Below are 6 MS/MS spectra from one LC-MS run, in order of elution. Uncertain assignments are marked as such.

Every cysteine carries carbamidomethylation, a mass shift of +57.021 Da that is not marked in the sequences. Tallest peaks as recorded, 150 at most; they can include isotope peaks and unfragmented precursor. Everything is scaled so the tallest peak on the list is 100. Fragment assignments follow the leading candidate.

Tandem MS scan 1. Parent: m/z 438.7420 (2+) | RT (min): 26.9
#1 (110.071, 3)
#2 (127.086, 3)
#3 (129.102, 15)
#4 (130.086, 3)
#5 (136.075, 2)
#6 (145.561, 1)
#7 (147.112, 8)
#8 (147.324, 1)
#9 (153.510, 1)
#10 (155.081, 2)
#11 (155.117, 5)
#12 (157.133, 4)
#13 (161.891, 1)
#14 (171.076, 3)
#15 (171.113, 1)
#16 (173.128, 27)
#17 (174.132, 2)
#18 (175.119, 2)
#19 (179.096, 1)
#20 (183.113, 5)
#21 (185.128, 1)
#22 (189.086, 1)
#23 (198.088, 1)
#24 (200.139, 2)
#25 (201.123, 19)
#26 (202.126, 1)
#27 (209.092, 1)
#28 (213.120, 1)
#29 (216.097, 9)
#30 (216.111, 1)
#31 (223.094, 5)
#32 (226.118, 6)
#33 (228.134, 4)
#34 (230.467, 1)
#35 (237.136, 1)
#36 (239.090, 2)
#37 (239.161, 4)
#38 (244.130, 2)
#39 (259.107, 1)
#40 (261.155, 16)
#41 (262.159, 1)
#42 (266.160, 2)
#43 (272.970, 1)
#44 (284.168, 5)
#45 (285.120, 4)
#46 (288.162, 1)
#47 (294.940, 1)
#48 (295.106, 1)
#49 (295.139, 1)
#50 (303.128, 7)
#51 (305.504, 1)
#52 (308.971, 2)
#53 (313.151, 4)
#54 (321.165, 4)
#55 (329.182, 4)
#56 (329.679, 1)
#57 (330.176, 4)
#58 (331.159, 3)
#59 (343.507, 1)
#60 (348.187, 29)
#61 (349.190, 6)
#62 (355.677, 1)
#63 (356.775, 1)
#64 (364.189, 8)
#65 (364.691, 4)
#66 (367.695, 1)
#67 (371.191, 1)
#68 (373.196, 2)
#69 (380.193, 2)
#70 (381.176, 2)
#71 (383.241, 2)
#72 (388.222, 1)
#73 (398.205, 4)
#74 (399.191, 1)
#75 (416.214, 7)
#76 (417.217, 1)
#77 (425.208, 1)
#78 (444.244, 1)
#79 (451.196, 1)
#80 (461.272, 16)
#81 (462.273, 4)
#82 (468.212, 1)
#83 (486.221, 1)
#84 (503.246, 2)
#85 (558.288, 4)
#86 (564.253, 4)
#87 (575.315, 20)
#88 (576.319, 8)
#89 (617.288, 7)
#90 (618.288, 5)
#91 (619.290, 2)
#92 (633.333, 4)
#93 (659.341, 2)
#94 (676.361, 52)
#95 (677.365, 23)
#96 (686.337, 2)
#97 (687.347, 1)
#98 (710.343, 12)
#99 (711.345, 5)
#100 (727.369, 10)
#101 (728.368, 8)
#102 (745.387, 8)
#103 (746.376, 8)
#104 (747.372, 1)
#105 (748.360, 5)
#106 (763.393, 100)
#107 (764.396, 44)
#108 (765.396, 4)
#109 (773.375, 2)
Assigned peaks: 147.11 [y_1]; 261.16 [y_2]; 348.19 [y_3]; 461.27 [y_4]; 575.32 [y_5]; 288.16 [y_5^2]; 676.36 [y_6]; 763.39 [y_7]; 201.12 [b_2]; 416.21 [b_4]; 129.10 [y_1-H2O]; 130.09 [y_1-NH3]; 244.13 [y_2-NH3]; 330.18 [y_3-H2O]; 331.16 [y_3-NH3]; 444.24 [y_4-NH3]; 558.29 [y_5-NH3]; 659.34 [y_6-NH3]; 329.68 [y_6-H2O^2]; 745.39 [y_7-H2O]; 373.20 [y_7-H2O^2]; 183.11 [b_2-H2O]; 398.21 [b_4-H2O]; 399.19 [b_4-NH3]; 173.13 [a_2]; 388.22 [a_4]; 171.08 [internal-ST-H2O]; 189.09 [internal-ST]; 198.09 [internal-TN-H2O]; 200.14 [internal-NL-CO]; 216.10 [internal-TN]; 228.13 [internal-NL]; 285.12 [internal-STN-H2O]; 303.13 [internal-STN]; 329.18 [internal-TNL]; 174.13 [a_2 13C]; 202.13 [b_2 13C]; 262.16 [y_2 13C]; 349.19 [y_3 13C]; 417.22 [b_4 13C]; 462.27 [y_4 13C]; 576.32 [y_5 13C]; 677.37 [y_6 13C]; 764.40 [y_7 13C]; 765.40 [y_7 13C2]
Possible sequences: {"ISTNLSNK": "firm"}

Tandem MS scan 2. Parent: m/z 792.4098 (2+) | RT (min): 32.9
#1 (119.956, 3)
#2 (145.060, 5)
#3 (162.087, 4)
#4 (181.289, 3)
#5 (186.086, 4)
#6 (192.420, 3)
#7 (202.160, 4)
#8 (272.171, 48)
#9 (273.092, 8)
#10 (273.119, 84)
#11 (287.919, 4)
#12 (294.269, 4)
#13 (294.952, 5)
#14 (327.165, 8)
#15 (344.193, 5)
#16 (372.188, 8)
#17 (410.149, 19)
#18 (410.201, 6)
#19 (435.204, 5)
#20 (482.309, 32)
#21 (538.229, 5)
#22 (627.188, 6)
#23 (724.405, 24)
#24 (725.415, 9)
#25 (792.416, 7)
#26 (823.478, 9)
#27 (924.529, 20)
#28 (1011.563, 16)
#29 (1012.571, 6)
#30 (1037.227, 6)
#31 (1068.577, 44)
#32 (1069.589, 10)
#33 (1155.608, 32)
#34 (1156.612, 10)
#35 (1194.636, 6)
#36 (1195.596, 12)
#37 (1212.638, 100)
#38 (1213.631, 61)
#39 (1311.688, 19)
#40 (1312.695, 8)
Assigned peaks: 272.17 [y_2]; 482.31 [y_4]; 724.41 [y_6]; 823.48 [y_7]; 924.53 [y_8]; 1011.56 [y_9]; 1068.58 [y_10]; 1155.61 [y_11]; 1212.64 [y_12]; 1311.69 [y_13]; 145.06 [b_2]; 273.12 [b_3]; 372.19 [b_4]; 1194.64 [y_12-H2O]; 1195.60 [y_12-NH3]; 344.19 [a_4]; 186.09 [internal-GQ]; 725.42 [y_6 13C]; 1012.57 [y_9 13C]; 1069.59 [y_10 13C]; 1156.61 [y_11 13C]; 1213.63 [y_12 13C]; 1312.70 [y_13 13C]
Possible sequences: {"SGQVGSGSTVNQPIPR": "firm"}

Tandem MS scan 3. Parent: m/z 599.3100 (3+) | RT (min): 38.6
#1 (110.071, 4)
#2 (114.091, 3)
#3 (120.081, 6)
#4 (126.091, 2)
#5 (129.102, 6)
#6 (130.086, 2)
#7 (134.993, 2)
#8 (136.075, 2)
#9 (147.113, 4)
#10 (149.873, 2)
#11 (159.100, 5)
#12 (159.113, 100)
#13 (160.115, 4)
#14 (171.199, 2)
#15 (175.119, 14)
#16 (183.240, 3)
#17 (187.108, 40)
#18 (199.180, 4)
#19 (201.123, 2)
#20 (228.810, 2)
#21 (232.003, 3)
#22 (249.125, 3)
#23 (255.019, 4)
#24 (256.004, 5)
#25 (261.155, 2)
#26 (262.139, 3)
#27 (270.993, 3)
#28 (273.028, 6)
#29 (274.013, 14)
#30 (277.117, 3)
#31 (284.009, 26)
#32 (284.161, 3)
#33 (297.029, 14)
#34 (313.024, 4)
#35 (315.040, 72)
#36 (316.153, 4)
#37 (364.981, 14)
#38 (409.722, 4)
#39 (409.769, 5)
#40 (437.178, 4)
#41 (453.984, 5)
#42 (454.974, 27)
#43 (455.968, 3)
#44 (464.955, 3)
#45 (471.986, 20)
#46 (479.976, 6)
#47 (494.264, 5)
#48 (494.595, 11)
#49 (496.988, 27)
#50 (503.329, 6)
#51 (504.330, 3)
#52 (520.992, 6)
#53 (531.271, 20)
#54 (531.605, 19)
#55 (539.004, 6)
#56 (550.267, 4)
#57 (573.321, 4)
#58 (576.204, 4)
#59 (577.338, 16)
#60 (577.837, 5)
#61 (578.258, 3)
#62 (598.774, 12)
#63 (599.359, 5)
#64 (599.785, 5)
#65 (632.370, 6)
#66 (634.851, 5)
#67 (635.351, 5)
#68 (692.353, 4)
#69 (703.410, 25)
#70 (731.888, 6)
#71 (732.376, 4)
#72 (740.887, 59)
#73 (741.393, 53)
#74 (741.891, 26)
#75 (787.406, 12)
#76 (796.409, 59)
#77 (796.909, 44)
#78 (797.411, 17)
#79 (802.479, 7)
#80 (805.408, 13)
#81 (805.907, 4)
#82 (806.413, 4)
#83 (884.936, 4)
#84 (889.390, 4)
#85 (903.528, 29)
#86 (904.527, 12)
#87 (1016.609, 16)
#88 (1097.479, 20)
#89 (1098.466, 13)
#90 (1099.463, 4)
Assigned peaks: 175.12 [y_1]; 503.33 [y_4]; 632.37 [y_5]; 703.41 [y_6]; 802.48 [y_7]; 903.53 [y_8]; 1016.61 [y_9]; 577.34 [y_10^2]; 634.85 [y_11^2]; 740.89 [y_13^2]; 494.26 [y_13^3]; 805.41 [y_14^2]; 187.11 [b_2]; 316.15 [b_3]; 731.89 [y_13-H2O^2]; 732.38 [y_13-NH3^2]; 796.41 [y_14-H2O^2]; 159.11 [a_2]; 201.12 [internal-TV]; 578.26 [internal-PDDHL]; 110.07 [Imm-H]; 160.12 [a_2 13C]; 504.33 [y_4 13C]; 577.84 [y_10^2 13C]; 635.35 [y_11^2 13C]; 741.39 [y_13^2 13C]; 741.89 [y_13^2 13C2]; 796.91 [y_14-H2O^2 13C]; 797.41 [y_14-H2O^2 13C2]; 805.91 [y_14^2 13C]; 806.41 [y_14^2 13C2]; 904.53 [y_8 13C]
Possible sequences: {"SVEPDDHLTVAESLKR": "firm"}

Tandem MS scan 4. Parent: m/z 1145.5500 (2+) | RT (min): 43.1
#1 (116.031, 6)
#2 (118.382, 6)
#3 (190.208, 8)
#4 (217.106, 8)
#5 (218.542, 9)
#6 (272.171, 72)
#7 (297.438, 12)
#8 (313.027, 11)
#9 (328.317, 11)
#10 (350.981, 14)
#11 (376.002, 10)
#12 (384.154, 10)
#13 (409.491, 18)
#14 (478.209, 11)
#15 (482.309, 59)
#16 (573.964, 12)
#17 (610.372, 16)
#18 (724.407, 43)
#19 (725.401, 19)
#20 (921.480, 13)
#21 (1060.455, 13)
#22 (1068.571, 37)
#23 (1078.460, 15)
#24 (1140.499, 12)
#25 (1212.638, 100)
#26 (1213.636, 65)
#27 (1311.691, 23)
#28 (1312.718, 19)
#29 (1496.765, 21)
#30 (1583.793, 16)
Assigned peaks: 272.17 [y_2]; 482.31 [y_4]; 610.37 [y_5]; 724.41 [y_6]; 1068.57 [y_10]; 1212.64 [y_12]; 1311.69 [y_13]; 1496.77 [y_15]; 1583.79 [y_16]; 478.21 [b_4]; 1078.46 [b_10]; 1060.46 [b_10-H2O]; 1213.64 [y_12 13C]
Possible sequences: {"AWGYN(+0.98)NSGQVGSGSTVNQPIPR": "speculative", "AWGYNN(+0.98)SGQVGSGSTVNQPIPR": "speculative", "AWGYNNSGQVGSGSTVNQPIPR selected as M+1": "speculative"}

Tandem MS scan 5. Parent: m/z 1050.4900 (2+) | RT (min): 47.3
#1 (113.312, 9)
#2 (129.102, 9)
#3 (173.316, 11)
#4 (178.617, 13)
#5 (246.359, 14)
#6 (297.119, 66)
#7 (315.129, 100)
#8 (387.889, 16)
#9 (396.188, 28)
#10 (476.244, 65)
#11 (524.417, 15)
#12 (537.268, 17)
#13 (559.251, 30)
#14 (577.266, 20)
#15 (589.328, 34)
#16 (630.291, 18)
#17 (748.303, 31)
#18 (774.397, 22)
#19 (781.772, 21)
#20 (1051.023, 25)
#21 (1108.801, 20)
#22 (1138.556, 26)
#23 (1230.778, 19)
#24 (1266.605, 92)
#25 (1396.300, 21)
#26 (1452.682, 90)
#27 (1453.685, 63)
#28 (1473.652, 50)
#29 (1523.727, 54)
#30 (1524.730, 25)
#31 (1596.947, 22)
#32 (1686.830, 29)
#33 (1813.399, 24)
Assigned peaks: 476.24 [y_5]; 589.33 [y_6]; 774.40 [y_8]; 1138.56 [y_11]; 1266.61 [y_13]; 1452.68 [y_14]; 1523.73 [y_15]; 315.13 [b_3]; 577.27 [b_5]; 129.10 [y_1-H2O]; 297.12 [b_3-H2O]; 396.19 [b_4-H2O]; 559.25 [b_5-H2O]; 630.29 [b_6-H2O]; 1453.69 [y_14 13C]; 1524.73 [y_15 13C]
Possible sequences: {"EGQVYAWGANSYGQLGTGNK": "good"}

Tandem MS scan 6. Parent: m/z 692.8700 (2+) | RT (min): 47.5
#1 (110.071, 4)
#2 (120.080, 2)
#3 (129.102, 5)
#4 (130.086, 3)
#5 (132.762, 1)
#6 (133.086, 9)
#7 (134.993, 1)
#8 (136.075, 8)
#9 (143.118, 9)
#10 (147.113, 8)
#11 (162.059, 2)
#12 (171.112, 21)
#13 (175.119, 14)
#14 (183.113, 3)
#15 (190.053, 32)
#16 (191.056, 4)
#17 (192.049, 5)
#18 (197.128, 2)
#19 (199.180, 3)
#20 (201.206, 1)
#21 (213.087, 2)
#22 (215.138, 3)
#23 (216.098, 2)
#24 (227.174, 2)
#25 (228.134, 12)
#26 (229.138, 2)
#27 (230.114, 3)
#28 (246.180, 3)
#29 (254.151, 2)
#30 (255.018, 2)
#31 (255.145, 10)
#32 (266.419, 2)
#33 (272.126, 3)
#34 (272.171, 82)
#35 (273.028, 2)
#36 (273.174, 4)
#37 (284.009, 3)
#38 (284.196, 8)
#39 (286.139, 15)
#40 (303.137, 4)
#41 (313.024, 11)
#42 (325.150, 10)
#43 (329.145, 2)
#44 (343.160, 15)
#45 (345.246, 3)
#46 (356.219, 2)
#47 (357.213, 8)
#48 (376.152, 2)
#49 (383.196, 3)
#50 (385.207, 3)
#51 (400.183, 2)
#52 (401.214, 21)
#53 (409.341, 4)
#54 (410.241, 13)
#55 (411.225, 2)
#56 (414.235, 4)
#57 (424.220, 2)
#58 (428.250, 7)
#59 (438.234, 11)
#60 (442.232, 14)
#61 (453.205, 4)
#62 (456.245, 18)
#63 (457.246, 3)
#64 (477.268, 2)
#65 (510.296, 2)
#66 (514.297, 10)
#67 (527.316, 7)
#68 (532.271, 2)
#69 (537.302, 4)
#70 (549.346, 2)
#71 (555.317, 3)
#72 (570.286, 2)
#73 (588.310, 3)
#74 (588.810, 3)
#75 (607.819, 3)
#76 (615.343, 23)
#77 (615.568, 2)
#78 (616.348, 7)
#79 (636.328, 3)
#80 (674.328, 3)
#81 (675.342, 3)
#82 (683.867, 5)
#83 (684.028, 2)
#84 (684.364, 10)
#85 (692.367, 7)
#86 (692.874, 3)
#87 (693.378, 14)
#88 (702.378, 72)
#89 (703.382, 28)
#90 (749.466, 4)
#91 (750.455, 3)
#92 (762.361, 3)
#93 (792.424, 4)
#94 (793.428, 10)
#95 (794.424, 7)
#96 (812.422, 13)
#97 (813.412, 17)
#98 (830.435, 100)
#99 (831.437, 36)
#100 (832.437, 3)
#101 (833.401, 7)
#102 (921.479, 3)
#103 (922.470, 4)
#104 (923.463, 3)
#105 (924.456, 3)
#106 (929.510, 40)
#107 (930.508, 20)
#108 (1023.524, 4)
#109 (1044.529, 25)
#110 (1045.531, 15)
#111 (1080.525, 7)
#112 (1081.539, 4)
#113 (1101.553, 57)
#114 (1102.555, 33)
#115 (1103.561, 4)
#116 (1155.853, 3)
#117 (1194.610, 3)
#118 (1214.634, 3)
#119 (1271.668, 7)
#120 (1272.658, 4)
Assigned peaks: 175.12 [y_1]; 272.17 [y_2]; 401.21 [y_3]; 514.30 [y_4]; 615.34 [y_5]; 702.38 [y_6]; 830.44 [y_7]; 929.51 [y_8]; 1044.53 [y_9]; 1101.55 [y_10]; 1214.63 [y_11]; 607.82 [y_11^2]; 1271.67 [y_12]; 636.33 [y_12^2]; 171.11 [b_2]; 284.20 [b_3]; 456.25 [b_5]; 555.32 [b_6]; 255.15 [y_2-NH3]; 812.42 [y_7-H2O]; 813.41 [y_7-NH3]; 438.23 [b_5-H2O]; 537.30 [b_6-H2O]; 143.12 [a_2]; 428.25 [a_5]; 527.32 [a_6]; 683.87 [prec-H2O^2]; 684.36 [prec-NH3^2]; 692.87 [prec^2]; 197.13 [internal-TI-H2O]; 215.14 [internal-TI]; 216.10 [internal-QS]; 228.13 [internal-VQ]; 272.13 [internal-GDV]; 286.14 [internal-LGD]; 343.16 [internal-DVQ]; 385.21 [internal-LGDV]; 400.18 [internal-GDVQ]; 229.14 [internal-VQ 13C]; 273.17 [y_2 13C]; 457.25 [b_5 13C]; 616.35 [y_5 13C]; 703.38 [y_6 13C]; 831.44 [y_7 13C]; 832.44 [y_7 13C2]; 930.51 [y_8 13C]; 1045.53 [y_9 13C]; 1102.56 [y_10 13C]; 1103.56 [y_10 13C2]
Possible sequences: {"LGLGDVQSTIEPR": "good"}

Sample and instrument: The material is from Homo sapiens. MS/MS fragmentation: HCD.